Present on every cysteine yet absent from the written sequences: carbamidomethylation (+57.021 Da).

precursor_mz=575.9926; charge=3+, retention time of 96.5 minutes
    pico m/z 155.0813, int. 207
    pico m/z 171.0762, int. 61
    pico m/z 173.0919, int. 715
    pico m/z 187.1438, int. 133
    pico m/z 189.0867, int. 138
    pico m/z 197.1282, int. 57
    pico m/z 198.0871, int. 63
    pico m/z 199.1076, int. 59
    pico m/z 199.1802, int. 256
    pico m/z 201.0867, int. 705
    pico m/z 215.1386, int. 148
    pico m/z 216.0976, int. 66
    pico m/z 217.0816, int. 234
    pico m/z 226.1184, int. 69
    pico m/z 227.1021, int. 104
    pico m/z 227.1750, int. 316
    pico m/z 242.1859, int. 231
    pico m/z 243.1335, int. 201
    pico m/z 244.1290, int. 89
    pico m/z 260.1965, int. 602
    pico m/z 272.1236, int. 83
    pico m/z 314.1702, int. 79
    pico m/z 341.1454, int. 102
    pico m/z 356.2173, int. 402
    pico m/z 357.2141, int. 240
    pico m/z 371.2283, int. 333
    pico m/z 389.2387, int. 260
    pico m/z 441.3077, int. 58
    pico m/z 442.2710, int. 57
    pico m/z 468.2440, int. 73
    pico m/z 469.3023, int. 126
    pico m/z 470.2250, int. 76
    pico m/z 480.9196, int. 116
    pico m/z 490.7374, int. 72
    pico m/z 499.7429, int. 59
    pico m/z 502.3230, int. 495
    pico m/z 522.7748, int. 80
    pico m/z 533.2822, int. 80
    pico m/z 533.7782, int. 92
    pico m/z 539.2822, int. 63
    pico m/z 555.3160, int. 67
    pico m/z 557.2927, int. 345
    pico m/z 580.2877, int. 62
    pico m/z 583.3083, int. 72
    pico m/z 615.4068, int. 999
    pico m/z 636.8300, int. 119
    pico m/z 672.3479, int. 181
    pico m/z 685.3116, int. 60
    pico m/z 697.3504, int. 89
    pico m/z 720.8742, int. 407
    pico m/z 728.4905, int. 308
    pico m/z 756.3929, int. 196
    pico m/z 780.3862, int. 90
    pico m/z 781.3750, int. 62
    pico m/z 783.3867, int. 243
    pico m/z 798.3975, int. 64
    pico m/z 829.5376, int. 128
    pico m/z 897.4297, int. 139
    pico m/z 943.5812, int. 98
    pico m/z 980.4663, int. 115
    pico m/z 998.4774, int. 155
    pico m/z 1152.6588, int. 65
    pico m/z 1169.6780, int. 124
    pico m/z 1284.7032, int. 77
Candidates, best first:
  AEIKDPENTIIIELK, probability 99%
Protein match: Peptidyl-prolyl cis-trans isomerase (SPO2234, Q5LR95)
Measured neutral mass: 1724.956 Da
Residues the ladder does not order: A1-E2, P6-E7, L14-K15
Annotated peaks: a2 = 173.09, int. TI-CO = 187.14, int. TI-H2O = 197.13, int. NT-H2O = 198.09, int. PE-CO = 199.11, int. II-CO = 199.18, b2 = 201.09, int. TI = 215.14, int. NT = 216.10, int. PE = 227.10, int. II = 227.18, y2-H2O = 242.19, int. EI = 243.13, int. KD = 244.13, y2 = 260.20, b3 = 314.17, int. PEN = 341.15, int. IIE = 356.22, int. IKD = 357.21, y3-H2O = 371.23, y3 = 389.24, int. TIII = 441.31, int. IIIE = 469.30, int. KDPE = 470.23, b9-H2O++ = 490.74, b9++ = 499.74, y4 = 502.32, b5-H2O = 539.28, b5 = 557.29, y5 = 615.41, y6 = 728.49, b7 = 783.39, y7 = 829.54, b8 = 897.43, y8 = 943.58, b9-H2O = 980.47, b9 = 998.48, y10-NH3 = 1152.66, y10 = 1169.68, y11 = 1284.70

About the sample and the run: Species in the dataset: Alteromonas macleodii and Ruegeria pomeroyi DSS-3. Sample details: strain: DSS-3; material: cells; medium: acetate. Proteins were proteolysed with trypsin. The instrument in this experiment was Orbitrap Fusion.